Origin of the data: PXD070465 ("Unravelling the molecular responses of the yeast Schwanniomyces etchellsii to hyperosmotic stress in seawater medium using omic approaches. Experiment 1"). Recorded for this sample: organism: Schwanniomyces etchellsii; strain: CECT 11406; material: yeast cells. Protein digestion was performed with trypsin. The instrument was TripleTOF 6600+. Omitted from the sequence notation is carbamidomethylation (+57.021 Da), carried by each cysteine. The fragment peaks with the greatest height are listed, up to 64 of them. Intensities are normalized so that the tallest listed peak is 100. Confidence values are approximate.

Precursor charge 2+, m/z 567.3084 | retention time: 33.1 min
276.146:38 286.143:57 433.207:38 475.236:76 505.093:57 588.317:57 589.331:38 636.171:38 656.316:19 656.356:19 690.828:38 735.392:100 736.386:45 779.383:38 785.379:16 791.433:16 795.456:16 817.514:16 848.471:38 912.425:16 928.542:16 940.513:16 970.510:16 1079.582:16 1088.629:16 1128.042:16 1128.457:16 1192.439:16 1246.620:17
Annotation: {"y3 +WNR": 475.236, "y4 +L": 588.317, "y5 +F": 735.392, "y6 +L": 848.471, "b3 +GDI": 286.143}
Top hit: GDILFLWNR
Confidence in the match: 0.99
Calculated mass: 1132.6029 Da
Precursor error: -0.6 ppm
Explained intensity: 35%
Backbone bonds with an ion: 4 of 8
Precursor neutral mass: 1132.602 Da
Residues whose order the peaks leave open: G1-I3, W7-R9